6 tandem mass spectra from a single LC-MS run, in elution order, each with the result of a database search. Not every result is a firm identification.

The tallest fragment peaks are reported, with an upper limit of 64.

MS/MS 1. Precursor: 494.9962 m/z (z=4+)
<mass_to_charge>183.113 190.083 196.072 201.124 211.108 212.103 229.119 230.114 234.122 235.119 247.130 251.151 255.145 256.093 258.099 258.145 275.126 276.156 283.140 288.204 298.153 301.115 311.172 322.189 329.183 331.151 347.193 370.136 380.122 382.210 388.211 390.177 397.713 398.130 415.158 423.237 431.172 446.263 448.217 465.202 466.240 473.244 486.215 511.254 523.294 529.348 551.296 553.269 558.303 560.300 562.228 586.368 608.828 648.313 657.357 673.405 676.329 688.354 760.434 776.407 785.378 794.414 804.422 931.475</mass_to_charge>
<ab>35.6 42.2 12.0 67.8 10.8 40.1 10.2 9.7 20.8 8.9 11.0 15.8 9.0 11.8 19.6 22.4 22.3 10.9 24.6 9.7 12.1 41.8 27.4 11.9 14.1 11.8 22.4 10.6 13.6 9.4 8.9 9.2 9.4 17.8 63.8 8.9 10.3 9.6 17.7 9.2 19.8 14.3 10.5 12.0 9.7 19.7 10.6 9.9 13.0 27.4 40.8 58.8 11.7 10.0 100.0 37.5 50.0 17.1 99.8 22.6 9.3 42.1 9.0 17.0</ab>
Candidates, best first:
1) (cam)-DQNFAGATAIHHPNVAEK [65%]
2) D(cam)QNFAGATAIHHPNVAEK [10%]
Matched peaks for the first candidate: 276.16 -> y(2) +EK | 347.19 -> y(3) +A | 446.26 -> y(4) +V | 560.30 -> y(5) +N | 657.36 -> y(6) +P | 329.18 -> y(6)^2+ | 794.41 -> y(7) +H | 397.71 -> y(7)^2+ | 931.48 -> y(8) +H | 466.24 -> y(8)^2+ | 558.30 -> y(10)^2+ +AI | 608.83 -> y(11)^2+ +T | 301.12 -> b(2) +(cam)-DQ | 415.16 -> b(3) +N | 562.23 -> b(4) +F | 258.15 -> y(2)-H2O | 776.41 -> y(7)-H2O | 398.13 -> b(3)-NH3 | 212.10 -> int(GAT-H2O) | 230.11 -> int(GAT) | 311.17 -> int(PNV) | 322.19 -> int(AIH) | 382.21 -> int(PNVA) | 388.21 -> int(IHH) | 390.18 -> int(QNF) | 423.24 -> int(TAIH) | 511.25 -> int(PNVAE)

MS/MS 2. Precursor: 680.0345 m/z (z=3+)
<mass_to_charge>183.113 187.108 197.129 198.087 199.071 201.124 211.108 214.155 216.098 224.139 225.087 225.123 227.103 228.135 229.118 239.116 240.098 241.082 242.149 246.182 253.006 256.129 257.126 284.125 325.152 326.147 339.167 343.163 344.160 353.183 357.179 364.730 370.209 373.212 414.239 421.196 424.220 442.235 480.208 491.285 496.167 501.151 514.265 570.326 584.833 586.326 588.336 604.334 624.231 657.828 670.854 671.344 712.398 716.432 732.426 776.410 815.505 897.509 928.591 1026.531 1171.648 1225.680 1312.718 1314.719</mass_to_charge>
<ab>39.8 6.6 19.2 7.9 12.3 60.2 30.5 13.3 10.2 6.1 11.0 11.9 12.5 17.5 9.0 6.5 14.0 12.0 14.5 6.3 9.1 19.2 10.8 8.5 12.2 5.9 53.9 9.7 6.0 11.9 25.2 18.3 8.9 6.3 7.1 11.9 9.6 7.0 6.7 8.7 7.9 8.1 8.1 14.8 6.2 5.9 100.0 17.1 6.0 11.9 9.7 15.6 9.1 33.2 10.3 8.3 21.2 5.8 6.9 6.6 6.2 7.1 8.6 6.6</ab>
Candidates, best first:
1) EVQLQQSGPELEK(me)PGASVK [15%]
2) EVQLQQSGPE(me)LEKPGASVK [10%]
3) EVQLQQSGPELE(me)KPGASVK [10%]
Matched peaks for the first candidate: 246.18 -> y(2) +VK | 584.83 -> y(11)^2+ | 1225.68 -> y(12) +G | 1312.72 -> y(13) +S | 229.12 -> b(2) +EV | 357.18 -> b(3) +Q | 604.33 -> y(12)-H2O^2+ | 776.41 -> y(15)-NH3^2+ | 211.11 -> b(2)-H2O | 339.17 -> b(3)-H2O | 201.12 -> a(2) | 198.09 -> int(GAS-H2O) | 216.10 -> int(GAS) | 284.13 -> int(GPE) | 326.15 -> int(QQS-H2O) | 344.16 -> int(QQS) | 370.21 -> int(QLQ)

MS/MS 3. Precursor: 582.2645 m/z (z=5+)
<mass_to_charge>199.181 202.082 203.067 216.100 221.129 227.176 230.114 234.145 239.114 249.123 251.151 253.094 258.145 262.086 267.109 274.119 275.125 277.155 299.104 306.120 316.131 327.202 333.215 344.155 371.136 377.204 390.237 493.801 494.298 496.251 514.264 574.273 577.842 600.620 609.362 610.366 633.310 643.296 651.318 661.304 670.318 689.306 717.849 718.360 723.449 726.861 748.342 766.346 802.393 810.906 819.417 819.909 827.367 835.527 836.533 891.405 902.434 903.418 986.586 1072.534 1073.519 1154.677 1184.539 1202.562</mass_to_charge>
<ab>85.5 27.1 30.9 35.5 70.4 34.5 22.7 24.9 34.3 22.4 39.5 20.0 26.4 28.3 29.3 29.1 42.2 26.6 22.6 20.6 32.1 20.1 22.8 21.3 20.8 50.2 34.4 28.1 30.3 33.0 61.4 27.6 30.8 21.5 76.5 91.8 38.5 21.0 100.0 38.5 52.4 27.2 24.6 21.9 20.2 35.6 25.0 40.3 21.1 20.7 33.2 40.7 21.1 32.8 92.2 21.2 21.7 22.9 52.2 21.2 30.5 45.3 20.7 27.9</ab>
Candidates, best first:
1) SNWEAGNTFTC(cam)SVLHEGLHN(deam)HHTEK at M+1 [45%]
2) SN(deam)WEAGNTFTC(cam)SVLHEGLHN(deam)HHTEK [30%]
3) SNWEAGN(deam)TFTC(cam)SVLHEGLHN(deam)HHTEK [10%]
Matched peaks for the first candidate: 377.20 -> y(3) +TEK | 514.26 -> y(4) +H | 651.32 -> y(5) +H | 766.35 -> y(6) +N(deam) | 903.42 -> y(7) +H | 1073.52 -> y(9) +GL | 1202.56 -> y(10) +E | 670.32 -> y(11)^2+ +H | 726.86 -> y(12)^2+ +L | 819.91 -> y(14)^2+ +SV | 202.08 -> b(2) +SN | 258.15 -> y(2)-H2O | 496.25 -> y(4)-H2O | 249.12 -> y(4)-NH3^2+ | 633.31 -> y(5)-H2O | 748.34 -> y(6)-H2O | 1184.54 -> y(10)-H2O | 661.30 -> y(11)-H2O^2+ | 717.85 -> y(12)-H2O^2+ | 810.91 -> y(14)-H2O^2+ | 891.41 -> y(15)-NH3^2+ | 371.14 -> b(3)-NH3

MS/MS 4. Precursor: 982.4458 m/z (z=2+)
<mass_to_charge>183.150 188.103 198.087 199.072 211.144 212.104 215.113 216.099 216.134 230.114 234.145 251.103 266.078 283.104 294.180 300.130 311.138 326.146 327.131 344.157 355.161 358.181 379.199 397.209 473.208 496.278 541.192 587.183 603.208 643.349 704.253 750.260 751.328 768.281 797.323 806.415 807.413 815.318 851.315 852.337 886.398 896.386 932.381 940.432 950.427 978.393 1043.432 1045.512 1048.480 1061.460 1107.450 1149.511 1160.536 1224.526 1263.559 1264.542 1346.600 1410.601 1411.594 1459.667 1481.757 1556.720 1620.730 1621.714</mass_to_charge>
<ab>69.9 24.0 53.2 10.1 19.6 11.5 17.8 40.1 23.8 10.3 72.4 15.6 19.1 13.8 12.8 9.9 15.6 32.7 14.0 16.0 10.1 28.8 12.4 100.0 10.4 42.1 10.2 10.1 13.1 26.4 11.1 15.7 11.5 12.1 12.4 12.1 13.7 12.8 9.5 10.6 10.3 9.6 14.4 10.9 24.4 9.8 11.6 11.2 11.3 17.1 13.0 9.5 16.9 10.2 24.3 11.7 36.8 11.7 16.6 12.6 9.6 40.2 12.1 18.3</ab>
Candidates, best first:
1) NTQPIM(ox)D(-h2o)TDGSYFVYSK [45%]
2) NTQPIM(ox)DTD(-h2o)GSYFVYSK [20%]
3) NTQPIM(ox)DT(-h2o)DGSYFVYSK [15%]
4) NTQPIM(ox)DTDGS(-h2o)YFVYSK [5%]
Matched peaks for the first candidate: 234.15 -> y(2) +SK | 397.21 -> y(3) +Y | 496.28 -> y(4) +V | 643.35 -> y(5) +F | 806.42 -> y(6) +Y | 1263.56 -> y(11) | 1410.60 -> y(12) +M(ox) | 1620.73 -> y(14) +PI | 216.10 -> b(2) +NT | 344.16 -> b(3) +Q | 216.13 -> y(2)-H2O | 379.20 -> y(3)-H2O | 1149.51 -> y(10)-NH3 | 1346.60 -> y(12)-CH4SO | 198.09 -> b(2)-H2O | 199.07 -> b(2)-NH3 | 326.15 -> b(3)-H2O | 327.13 -> b(3)-NH3 | 950.43 -> b(9)-CH4SO | 188.10 -> a(2) | 183.15 -> int(PI-CO) | 211.14 -> int(PI) | 212.10 -> int(TQ-H2O) | 230.11 -> int(TQ) | 251.10 -> int(SY) | 311.14 -> int(YF) | 358.18 -> int(PIM(ox)) | 1411.59 -> y(12) 13C

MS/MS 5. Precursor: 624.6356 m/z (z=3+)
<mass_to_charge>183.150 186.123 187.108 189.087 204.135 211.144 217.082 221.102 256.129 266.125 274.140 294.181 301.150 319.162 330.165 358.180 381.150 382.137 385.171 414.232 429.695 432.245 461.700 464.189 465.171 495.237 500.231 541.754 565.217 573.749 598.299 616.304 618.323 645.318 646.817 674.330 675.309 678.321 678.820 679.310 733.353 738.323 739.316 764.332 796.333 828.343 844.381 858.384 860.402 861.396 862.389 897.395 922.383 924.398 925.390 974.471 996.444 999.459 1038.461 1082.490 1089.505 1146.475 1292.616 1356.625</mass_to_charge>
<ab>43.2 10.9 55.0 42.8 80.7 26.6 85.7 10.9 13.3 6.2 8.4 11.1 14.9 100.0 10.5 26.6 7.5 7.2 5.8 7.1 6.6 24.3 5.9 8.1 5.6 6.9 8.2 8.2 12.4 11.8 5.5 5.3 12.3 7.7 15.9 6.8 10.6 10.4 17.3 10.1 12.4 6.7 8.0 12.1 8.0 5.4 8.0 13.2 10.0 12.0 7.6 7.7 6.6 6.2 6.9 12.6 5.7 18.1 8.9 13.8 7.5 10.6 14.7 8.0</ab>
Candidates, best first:
1) SVSELPIM(ox)HQ(deam)DWLN(deam)GK [98%]
Matched peaks: 204.14 -> y(2) +GK | 319.16 -> y(3) +N(deam) | 432.25 -> y(4) +L | 618.32 -> y(5) +W | 733.35 -> y(6) +D | 862.39 -> y(7) +Q(deam) | 999.46 -> y(8) +H | 500.23 -> y(8)^2+ | 573.75 -> y(9)^2+ +M(ox) | 1356.63 -> y(11) +PI | 678.82 -> y(11)^2+ | 187.11 -> b(2) +SV | 274.14 -> b(3) +S | 186.12 -> y(2)-H2O | 414.23 -> y(4)-H2O | 301.15 -> y(5)-NH3^2+ | 844.38 -> y(7)-H2O | 1082.49 -> y(9)-CH4SO | 646.82 -> y(11)-CH4SO^2+ | 256.13 -> b(3)-H2O | 385.17 -> b(4)-H2O | 183.15 -> int(LP-CO) | 189.09 -> int(SE-CO) | 211.14 -> int(LP) | 217.08 -> int(SE) | 330.17 -> int(SEL) | 358.18 -> int(PIM(ox)) | 382.14 -> int(HQ(deam)D) | 495.24 -> int(PIM(ox)H)

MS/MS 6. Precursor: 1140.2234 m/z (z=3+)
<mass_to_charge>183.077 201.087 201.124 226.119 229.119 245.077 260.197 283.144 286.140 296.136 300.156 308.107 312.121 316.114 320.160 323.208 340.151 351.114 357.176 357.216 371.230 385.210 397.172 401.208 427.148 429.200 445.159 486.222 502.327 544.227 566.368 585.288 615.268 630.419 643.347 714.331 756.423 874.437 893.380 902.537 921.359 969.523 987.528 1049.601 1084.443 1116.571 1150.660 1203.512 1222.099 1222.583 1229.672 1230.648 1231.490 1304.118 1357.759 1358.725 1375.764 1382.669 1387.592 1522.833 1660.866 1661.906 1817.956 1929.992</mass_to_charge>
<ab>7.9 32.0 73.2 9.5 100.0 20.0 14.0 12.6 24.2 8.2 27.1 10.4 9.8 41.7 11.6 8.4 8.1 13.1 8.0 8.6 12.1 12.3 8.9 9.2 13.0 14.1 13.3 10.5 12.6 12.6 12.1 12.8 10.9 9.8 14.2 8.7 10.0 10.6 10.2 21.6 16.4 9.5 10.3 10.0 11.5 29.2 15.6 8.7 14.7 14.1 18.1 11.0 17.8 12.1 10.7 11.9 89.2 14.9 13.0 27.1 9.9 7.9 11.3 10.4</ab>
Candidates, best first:
1) MEAEDLGIYFC(cam)SQTTHVPWTFGGGTKLEIK at M+3 [55%]
2) VEAEDVGIYYC(cam)FQGIHVPYTFGGGTRLEIK [5%]
Matched peaks for the first candidate: 260.20 -> y(2) +IK | 502.33 -> y(4) +LE | 630.42 -> y(5) +K | 902.54 -> y(9) | 1049.60 -> y(10) +F | 1150.66 -> y(11) +T | 371.23 -> y(3)-H2O

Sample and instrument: Proteolysis: trypsin. MS2 spectra: HCD, acquired on Q Exactive.